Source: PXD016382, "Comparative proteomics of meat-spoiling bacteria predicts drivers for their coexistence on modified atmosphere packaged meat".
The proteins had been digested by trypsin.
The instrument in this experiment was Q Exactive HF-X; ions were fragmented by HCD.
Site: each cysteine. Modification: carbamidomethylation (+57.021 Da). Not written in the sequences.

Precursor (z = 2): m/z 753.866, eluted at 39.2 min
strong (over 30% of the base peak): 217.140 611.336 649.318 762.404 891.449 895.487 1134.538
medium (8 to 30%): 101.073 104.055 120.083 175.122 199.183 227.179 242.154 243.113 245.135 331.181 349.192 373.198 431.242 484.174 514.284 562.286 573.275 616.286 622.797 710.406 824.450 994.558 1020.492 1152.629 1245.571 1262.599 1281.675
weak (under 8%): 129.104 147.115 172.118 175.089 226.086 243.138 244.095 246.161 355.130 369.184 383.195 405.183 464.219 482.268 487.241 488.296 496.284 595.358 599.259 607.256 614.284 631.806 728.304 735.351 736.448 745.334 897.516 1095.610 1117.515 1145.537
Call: MLQNEEISMGQAR
Assignment confidence: secure, 99%
Other possibilities: -
Modified residues: none | Formula: C60H103N19O22S2 | Explained intensity: 55% | Cleavages seen: 10 of 12
Labelled peaks: y1 +R = 175.122, y2 +A = 246.161, y4 +GQ = 431.242, y5 +M = 562.286, y6 +S = 649.318, y7 +I = 762.404, y8 +E = 891.449, y9 +E = 1020.492, y10 +N = 1134.538, y11 +Q = 1262.599, y11(2+) = 631.806, b2 +ML = 245.135, b3 +Q = 373.198, b4 +N = 487.241, b5 +E = 616.286, b6 +E = 745.334, y10-NH3 = 1117.515, y11-NH3 = 1245.571, y11-H2O(2+) = 622.797, b5-NH3 = 599.259, b6-NH3 = 728.304, a2 = 217.140, internal-NE-H2O = 226.086, internal-LQ = 242.154, internal-QN = 243.113, internal-EI = 243.138, internal-NE = 244.095, immonium Q = 101.073, immonium M = 104.055
Probable second peptide in the scan: ILEGTVANVPPQGGR, charge 2, m/z 754.43; its peaks: b2 = 227.179, y5 = 514.284, y6 = 611.336, y7 = 710.406, y8 = 824.450, y9 = 895.487, b9 = 897.516, y10 = 994.558, y11 = 1095.610, y12 = 1152.629, y13 = 1281.675